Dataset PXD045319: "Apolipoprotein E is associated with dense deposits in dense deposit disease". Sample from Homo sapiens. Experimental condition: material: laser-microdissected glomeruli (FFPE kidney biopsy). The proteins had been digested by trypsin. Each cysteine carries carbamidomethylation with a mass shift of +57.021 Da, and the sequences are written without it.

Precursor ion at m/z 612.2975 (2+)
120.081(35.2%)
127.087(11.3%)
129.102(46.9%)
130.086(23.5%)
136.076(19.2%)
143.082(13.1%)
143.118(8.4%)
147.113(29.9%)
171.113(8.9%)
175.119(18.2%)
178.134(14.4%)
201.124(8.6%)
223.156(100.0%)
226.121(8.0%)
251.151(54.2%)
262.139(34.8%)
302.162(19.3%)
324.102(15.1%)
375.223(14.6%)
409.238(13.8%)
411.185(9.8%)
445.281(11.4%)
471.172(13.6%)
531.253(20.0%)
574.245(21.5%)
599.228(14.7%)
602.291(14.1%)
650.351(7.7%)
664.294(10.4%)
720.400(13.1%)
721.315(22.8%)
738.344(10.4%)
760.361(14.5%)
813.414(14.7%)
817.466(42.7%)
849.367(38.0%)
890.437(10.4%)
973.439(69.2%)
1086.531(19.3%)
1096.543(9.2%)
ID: HICYFQIDK
Match probability: 99%
Monoisotopic mass: 1222.5805 Da; Error: -0.0 ppm; Intensity explained: 68%; Cleavages seen: 8 of 8; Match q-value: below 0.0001; Residues the ladder does not order: none
Ions assigned: 120.081: imm. F; 129.102: y1-18; 130.086: y1-17; 136.076: imm. Y; 147.113: y1; 223.156: a2; 251.151: b2; 262.139: y2; 324.102: int(CY); 375.223: y3; 411.185: b3; 471.172: int(CYF); 574.245: b4; 599.228: int(CYFQ); 650.351: y5; 721.315: b5; 813.414: y6; 849.367: b6; 973.439: y7; 1086.531: y8